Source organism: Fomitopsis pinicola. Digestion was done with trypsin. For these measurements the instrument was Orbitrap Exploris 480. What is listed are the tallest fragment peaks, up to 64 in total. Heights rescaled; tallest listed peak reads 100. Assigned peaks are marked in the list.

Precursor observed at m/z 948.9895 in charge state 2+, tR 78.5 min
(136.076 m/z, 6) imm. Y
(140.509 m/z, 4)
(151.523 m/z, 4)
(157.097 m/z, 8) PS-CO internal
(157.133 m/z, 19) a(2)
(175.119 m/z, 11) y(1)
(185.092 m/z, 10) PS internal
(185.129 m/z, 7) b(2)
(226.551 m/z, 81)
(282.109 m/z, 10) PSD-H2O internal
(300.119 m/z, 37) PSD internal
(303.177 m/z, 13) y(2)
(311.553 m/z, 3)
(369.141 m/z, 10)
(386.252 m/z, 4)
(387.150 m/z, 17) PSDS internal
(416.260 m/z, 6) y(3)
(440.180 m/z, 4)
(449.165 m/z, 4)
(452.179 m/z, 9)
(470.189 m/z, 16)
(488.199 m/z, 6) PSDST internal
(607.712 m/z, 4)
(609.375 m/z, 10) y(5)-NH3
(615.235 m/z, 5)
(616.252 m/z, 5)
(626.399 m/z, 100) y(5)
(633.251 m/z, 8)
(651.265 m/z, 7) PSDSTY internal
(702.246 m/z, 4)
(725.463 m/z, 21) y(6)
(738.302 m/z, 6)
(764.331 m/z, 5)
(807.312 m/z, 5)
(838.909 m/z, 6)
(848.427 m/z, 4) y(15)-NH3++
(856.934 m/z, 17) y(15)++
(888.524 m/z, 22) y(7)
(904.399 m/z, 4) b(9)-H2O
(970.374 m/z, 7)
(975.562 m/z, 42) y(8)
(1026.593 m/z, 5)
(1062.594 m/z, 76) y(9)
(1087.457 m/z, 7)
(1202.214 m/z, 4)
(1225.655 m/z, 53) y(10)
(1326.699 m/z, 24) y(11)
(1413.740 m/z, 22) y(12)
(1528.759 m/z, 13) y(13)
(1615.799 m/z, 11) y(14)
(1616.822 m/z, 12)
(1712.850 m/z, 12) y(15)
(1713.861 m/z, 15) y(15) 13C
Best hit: ALPSDSTYSSYVPLLQR (0.99)
Calculated monoisotopic mass: 1895.9629 Da
Precursor error: +0.8 ppm
Intensity explained: 73%
Cleavages seen: 14 of 16